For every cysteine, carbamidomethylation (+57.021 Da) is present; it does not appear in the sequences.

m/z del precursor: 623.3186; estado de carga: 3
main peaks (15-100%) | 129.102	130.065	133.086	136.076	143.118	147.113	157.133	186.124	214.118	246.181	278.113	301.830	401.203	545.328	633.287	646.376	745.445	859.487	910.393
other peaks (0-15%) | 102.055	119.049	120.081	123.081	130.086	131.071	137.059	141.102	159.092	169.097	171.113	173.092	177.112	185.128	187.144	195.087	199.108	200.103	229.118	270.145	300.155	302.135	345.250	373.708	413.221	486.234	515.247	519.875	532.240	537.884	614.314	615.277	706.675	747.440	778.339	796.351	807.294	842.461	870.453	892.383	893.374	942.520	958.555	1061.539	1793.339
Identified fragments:
y1	147.11
y2	246.18
y3	345.25
y5	545.33
y6	646.38
y7	745.45
y8	859.49
y9	958.56
b2	199.11
b3	270.15
b6	633.29
b7	796.35
b8	910.39
y1-H2O	129.10
y1-NH3	130.09
y8-NH3	842.46
b5-H2O	486.23
b6-H2O	615.28
b7-H2O	778.34
b8-H2O	892.38
b8-NH3	893.37
a2	171.11
PA-CO internal	141.10
PA internal	169.10
TA internal	173.09
NV-CO internal	186.12
NV internal	214.12
EV internal	229.12
YN internal	278.11
AEV internal	300.16
TAE internal	302.14
VTAE internal	401.20
PASFE internal	532.24
immonium E	102.06
immonium F	120.08
immonium Y	136.08
Top candidate: TPASFEYNVNVTAEVVK
Chance of being right: 0.99
Mods: none; Formula: C84H130N20O28; Precursor error: -1.3 ppm; Explained intensity: 74%; Bond coverage: 12 of 16; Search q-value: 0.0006; Species: Synechocystis sp.; Measured neutral mass: 1866.934 Da; Order taken from the database: T1-P2, S4-E6, A13-E14

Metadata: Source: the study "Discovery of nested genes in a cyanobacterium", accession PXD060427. Biological source: Synechocystis sp. PCC 6803. The study combined ribosome profiling and deep proteomics to identify nested genes in the cyanobacterium Synechocystis sp. PCC 6803. FLAG-tagged proteins, including nested-gene products and their host-gene products, with sfGFP-FLAG as control, were expressed from a rhamnose-inducible plasmid and subjected to anti-FLAG co-immunoprecipitation in triplicate. Experimental condition: strain: PCC 6803; material: cells; genotype: wild type with plasmid pVZ322S expressing Slr1079-3xFLAG; treatment: bait: Slr1079-3xFLAG; time: 24 h after rhamnose induction; medium: CD medium (high-density cultivation); extract: anti-FLAG co-immunoprecipitation eluate. The digesting enzyme was trypsin. Measured on Q Exactive HF. Multiply charged fragments may be listed at their singly charged m/z, since the data were charge-deconvoluted.